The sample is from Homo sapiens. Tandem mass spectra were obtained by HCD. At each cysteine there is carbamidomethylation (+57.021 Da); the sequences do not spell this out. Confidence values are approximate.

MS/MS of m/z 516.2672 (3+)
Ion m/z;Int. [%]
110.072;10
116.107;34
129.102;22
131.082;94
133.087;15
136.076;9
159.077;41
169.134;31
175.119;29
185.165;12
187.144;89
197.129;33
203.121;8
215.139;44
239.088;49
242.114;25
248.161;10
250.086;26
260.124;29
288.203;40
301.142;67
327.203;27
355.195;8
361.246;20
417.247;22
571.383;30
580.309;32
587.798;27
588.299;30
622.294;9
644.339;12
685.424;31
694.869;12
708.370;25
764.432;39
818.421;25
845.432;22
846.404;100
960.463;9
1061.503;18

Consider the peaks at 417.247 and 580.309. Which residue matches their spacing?
A gap of 163.062 fits tyrosine (Y), residue mass 163.063.

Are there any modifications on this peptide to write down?
No modifications to list.

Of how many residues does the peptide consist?
Residues: 13.

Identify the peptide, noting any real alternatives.
SATILTDHQYLER
Reliability: very strong

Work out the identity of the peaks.
175.12	y1
417.25	y3
580.31	y4
708.37	y5
845.43	y6
960.46	y7
1061.50	y8
587.80	y9²⁺
644.34	y10²⁺
694.87	y11²⁺
159.08	b2
260.12	b3
242.11	b3-H2O
355.20	b4-H2O
131.08	a2
110.07	Imm-H
136.08	Imm-Y
588.30	y9²⁺ iso1